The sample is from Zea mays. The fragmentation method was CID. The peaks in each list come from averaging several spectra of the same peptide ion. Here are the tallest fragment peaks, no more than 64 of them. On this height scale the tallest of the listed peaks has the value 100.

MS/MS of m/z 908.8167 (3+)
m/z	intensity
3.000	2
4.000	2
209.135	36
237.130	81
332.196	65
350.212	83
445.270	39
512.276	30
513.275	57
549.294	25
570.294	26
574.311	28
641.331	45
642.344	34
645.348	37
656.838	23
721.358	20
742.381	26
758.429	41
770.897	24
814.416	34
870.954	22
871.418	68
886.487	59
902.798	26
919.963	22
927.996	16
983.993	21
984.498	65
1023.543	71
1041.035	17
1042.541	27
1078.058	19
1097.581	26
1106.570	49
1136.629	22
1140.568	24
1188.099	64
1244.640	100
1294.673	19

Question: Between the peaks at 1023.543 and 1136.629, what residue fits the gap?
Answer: A difference of 113.086 is observed; it matches leucine or isoleucine (L/I), residue mass 113.084.

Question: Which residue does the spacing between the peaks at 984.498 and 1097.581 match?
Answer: The separation is 113.083, consistent with leucine or isoleucine (L/I) at residue mass 113.084.

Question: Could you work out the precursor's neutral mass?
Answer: The m/z less the proton mass (1.00728), all multiplied by 3, is 2723.428 Da.

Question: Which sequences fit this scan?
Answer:
#1 HVIYGATEILSGAEFIHQLAELGQK: very strong, 99%

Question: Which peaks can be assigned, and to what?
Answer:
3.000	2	?
4.000	2	?
209.135	36	a2
237.130	81	b2
332.196	65	?
350.212	83	b3
445.270	39	y4
512.276	30	y9^2+
513.275	57	b4
549.294	25	b10^2+
570.294	26	b5
574.311	28	y5
641.331	45	b6
642.344	34	y11^2+
645.348	37	y6
656.838	23	b13^2+
721.358	20	b14^2+
742.381	26	b7
758.429	41	y7
770.897	24	y14^2+
814.416	34	y15^2+
870.954	22	y16^2+
871.418	68	b8
886.487	59	y8
902.798	26	parent-18^3+
919.963	22	b17^2+
927.996	16	?
983.993	21	b18^2+
984.498	65	b9
1023.543	71	y9
1041.035	17	?
1042.541	27	y19^2+
1078.058	19	y20^2+
1097.581	26	b10
1106.570	49	y21^2+
1136.629	22	y10
1140.568	24	b21^2+
1188.099	64	y22^2+
1244.640	100	y23^2+
1294.673	19	?

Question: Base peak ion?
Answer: That peak, m/z 1244.640, is y23^2+: the last 23 residues (IYGATEILSGAEFIHQLAELGQK), charge 2+.

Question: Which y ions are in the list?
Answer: y4, y5, y6, y7, y8, y9, y10, y11, y14, y15, y16, y19, y20, y21, y22 and y23.

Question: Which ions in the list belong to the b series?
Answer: b2, b3, b4, b5, b6, b7, b8, b9, b10, b13, b14, b17, b18 and b21.